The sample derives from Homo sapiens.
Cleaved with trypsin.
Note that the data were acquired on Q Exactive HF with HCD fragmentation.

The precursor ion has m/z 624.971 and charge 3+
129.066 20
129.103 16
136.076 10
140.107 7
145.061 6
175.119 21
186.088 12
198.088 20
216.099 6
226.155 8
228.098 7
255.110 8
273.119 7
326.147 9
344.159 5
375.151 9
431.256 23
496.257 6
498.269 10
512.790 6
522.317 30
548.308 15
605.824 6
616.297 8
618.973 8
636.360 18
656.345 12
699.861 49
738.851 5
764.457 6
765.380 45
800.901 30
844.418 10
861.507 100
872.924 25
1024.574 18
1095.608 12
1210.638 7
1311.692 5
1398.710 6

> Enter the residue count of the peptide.
Residue count: 18.

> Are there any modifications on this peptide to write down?
No, none.

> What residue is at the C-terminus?
That is arginine (R).

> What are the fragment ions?
175.119 [y1 +R]; 522.317 [y4 +PHL]; 636.360 [y5 +N]; 764.457 [y6 +K]; 861.507 [y7 +P]; 431.256 [y7++]; 1024.574 [y8 +Y]; 512.790 [y8++]; 1095.608 [y9 +A]; 548.308 [y9++]; 1210.638 [y10 +D]; 605.824 [y10++]; 1311.692 [y11 +T]; 656.345 [y11++]; 1398.710 [y12 +S]; 699.861 [y12++]; 765.380 [y13++ +M]; 800.901 [y14++ +A]; 844.418 [y15++ +S]; 872.924 [y16++ +G]; 129.066 [b2 +GA]; 186.088 [b3 +G]; 273.119 [b4 +S]; 344.159 [b5 +A]; 255.110 [b4-H2O]; 326.147 [b5-H2O]; 618.973 [precursor-H2O+++]; 145.061 [internal-GS]; 198.088 [internal-AGS-H2O]; 216.099 [internal-AGS]; 226.155 [internal-PK]; 375.151 [internal-STDA]; 136.076 [imm. Y]

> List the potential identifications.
{"GAGSAMSTDAYPKNPHLR": "99%"}